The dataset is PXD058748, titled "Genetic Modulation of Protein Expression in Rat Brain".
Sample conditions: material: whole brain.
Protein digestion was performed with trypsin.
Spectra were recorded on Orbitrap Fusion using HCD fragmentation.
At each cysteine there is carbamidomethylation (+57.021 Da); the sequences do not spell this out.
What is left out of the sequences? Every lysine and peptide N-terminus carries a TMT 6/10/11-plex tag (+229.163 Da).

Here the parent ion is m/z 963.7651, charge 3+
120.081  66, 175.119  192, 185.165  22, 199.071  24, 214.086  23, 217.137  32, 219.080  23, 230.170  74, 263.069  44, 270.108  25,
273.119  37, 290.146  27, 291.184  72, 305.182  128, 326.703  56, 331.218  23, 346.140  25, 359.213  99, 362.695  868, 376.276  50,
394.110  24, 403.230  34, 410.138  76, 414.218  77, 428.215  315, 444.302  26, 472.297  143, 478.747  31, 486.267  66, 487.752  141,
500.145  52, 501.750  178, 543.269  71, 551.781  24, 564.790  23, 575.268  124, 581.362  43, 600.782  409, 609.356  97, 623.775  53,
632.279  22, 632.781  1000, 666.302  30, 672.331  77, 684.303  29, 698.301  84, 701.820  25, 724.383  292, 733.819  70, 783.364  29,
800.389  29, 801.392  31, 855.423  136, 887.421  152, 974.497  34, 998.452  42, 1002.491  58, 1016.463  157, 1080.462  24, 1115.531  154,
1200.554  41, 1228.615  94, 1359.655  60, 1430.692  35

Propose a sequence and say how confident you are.
  ELHDMFM[Oxidation]DMAMLVESQGEM[Oxidation]IDR - 0.85
  ELHDMFM[Oxidation]DMAM[Oxidation]LVESQGEMIDR - 0.10

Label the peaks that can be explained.
120.081 immonium F; 175.119 y1; 230.170 intact tag; 263.069 int M[Oxidation]D; 273.119 y2-NH3; 290.146 y2; 305.182 b3²⁺; 331.218 a1; 359.213 b1; 362.695 b4²⁺; 394.110 int M[Oxidation]DM; 403.230 y3; 410.138 int FM[Oxidation]D; 428.215 b5²⁺; 444.302 a2; 472.297 b2; 486.267 y4-CH4SO; 501.750 b6²⁺; 575.268 b7²⁺; 581.362 a3; 609.356 b3; 623.775 b8-H2O²⁺; 632.781 b8²⁺; 672.331 y6-CH4SO; 698.301 b9²⁺; 724.383 b4; 733.819 b10²⁺; 800.389 y7-CH4SO; 855.423 b5; 887.421 y8-CH4SO; 974.497 a6; 1002.491 b6; 1016.463 y9-CH4SO; 1080.462 y9; 1115.531 y10-CH4SO; 1200.554 b8-CH4SO; 1228.615 y11-CH4SO; 1359.655 y12-CH4SO; 1430.692 y13-CH4SO

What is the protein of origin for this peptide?
Syntaxin-1A (Stx1a, P32851), residues 211 to 232.

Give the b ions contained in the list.
b1, b2, b3, b4, b5, b6, b7, b8, b9 and b10.